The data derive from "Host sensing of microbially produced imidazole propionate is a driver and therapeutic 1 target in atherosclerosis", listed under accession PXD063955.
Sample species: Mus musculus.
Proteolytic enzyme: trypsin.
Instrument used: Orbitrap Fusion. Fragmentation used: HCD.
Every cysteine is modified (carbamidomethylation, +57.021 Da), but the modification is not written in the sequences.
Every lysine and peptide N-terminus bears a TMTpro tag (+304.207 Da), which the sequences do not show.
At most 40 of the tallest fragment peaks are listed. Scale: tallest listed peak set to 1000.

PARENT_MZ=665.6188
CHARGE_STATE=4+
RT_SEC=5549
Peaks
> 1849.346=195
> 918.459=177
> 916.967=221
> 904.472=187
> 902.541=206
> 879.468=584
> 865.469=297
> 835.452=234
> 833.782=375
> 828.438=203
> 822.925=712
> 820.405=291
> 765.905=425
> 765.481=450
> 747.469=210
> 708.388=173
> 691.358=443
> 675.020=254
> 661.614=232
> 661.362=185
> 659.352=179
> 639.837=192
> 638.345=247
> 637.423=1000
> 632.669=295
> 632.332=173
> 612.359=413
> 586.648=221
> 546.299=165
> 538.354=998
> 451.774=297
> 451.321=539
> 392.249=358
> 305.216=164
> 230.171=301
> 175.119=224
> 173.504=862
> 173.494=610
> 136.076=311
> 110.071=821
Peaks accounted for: 451.321 -> y1, 538.354 -> y2, 637.423 -> y3, 765.481 -> y4, 902.541 -> y5, 451.774 -> y5++, 392.249 -> b1, 691.358 -> b4, 820.405 -> b5, 708.388 -> b7++, 765.905 -> b8++, 822.925 -> b9++, 879.468 -> b10++, 632.332 -> b11+++, 675.020 -> b12+++, 747.469 -> y4-H2O, 661.362 -> prec-NH3++++, 110.071 -> immonium H, 136.076 -> immonium Y, 305.216 -> tag ion, 632.669 -> b11+++ isotope, 661.614 -> prec-NH3++++ isotope
Proposed peptide: SPSDEYKDNLHQVSK
Assignment confidence: firm
Modifications: only the fixed ones | Elemental formula: C98[13C]21H190N24[15N]6O37 | Precursor mass error: +1.0 ppm | Explained intensity: 63% | Bonds covered: 11 of 14 | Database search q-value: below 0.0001 | From protein: mRNA turnover protein 4 homolog (Mrto4, Q9D0I8) | Species: Mus musculus